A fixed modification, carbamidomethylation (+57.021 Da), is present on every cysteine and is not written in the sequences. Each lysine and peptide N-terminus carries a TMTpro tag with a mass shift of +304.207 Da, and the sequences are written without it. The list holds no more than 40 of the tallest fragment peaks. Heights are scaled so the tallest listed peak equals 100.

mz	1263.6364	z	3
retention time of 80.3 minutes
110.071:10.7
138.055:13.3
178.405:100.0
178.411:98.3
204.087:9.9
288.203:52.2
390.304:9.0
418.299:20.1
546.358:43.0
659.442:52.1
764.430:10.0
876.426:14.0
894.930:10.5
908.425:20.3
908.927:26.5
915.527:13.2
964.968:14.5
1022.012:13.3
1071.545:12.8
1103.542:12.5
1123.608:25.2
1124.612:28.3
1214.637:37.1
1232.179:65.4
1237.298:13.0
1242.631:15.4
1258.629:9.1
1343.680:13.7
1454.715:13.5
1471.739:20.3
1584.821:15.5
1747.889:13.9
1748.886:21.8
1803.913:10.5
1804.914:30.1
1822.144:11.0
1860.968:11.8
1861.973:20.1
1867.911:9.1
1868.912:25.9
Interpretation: NM[+15.9949]VVNQAQSCPEHIIYIQEPSDVVNSLDLR (prob. 0.90)
PTMs: oxidation on M2; Elemental formula: C156[13C]7H263N43[15N]2O54S2; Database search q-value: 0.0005; Protein: Integrin alpha-2 (ITGA2, P17301); Residues: 728-757; Protein's organism: Homo sapiens
Peak identities:
Imm-H: 110.071
y2: 288.203
b4: 764.430
b13(2+): 908.425
b13(2+) iso1: 908.927
y8: 915.527
b14(2+): 964.968
y11: 1214.637
y12: 1343.680
y13-NH3: 1454.715
y13: 1471.739
y14: 1584.821
y15: 1747.889
y15 iso1: 1748.886
y16: 1860.968
y16 iso1: 1861.973

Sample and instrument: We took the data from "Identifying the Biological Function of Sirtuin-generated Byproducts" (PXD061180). Origin (species): Homo sapiens. Conditions of this sample: strain: HCT116; material: cell lysate; extract: soluble fraction after 48-58 °C heat gradient; multiplexed treatments: water control, O-acetyl-ADP-ribose, ADP-ribose, nicotinamide, NAD, AMP (1 mM each). Proteolysis was carried out with trypsin. The measurements used Orbitrap Fusion Lumos as the mass spectrometer and HCD for fragmentation.